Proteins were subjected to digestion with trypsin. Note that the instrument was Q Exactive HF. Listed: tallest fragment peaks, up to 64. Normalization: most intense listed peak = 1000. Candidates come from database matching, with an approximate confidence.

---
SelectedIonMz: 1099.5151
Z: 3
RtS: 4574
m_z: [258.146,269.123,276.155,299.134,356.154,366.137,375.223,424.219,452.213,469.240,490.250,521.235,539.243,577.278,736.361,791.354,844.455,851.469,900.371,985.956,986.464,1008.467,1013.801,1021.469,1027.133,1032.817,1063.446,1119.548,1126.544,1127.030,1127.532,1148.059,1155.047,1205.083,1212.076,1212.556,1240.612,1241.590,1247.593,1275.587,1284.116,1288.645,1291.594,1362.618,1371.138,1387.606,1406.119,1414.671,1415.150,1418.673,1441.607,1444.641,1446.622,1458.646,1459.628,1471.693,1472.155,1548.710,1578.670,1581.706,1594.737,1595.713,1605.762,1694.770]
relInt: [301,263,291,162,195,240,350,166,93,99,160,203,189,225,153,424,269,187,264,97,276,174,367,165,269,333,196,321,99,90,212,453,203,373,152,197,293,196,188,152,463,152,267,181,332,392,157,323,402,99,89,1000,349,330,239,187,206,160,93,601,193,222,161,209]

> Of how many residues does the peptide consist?
30 residues long.

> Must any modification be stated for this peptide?
Yes. Modification(s): propionamide on C7 and carbamidomethylation on C24.

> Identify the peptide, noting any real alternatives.
1. SLGPNSC[Propionamide]SANGPGLYLIHGPNLYC[Carbamidomethyl]YSDVEK [0.90]

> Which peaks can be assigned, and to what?
258.15 -> b3; 269.12 -> int(GPN); 276.16 -> y2; 299.13 -> int(PNS); 356.15 -> int(GPNS); 375.22 -> y3; 452.21 -> b5-17; 469.24 -> b5; 490.25 -> y4; 539.24 -> b6-17; 577.28 -> y5; 791.35 -> y13^2+; 900.37 -> y7; 985.96 -> y16^2+; 1013.80 -> y27^3+; 1032.82 -> y28^3+; 1063.45 -> y8; 1119.55 -> y19^2+; 1148.06 -> y20^2+; 1205.08 -> y21^2+; 1240.61 -> y22^2+; 1275.59 -> y23-17^2+; 1284.12 -> y23^2+; 1362.62 -> y24-17^2+; 1371.14 -> y24^2+; 1387.61 -> y11; 1406.12 -> y25-17^2+; 1414.67 -> y25^2+; 1444.64 -> y12; 1471.69 -> y26^2+; 1548.71 -> y28^2+; 1581.71 -> y13; 1694.77 -> y14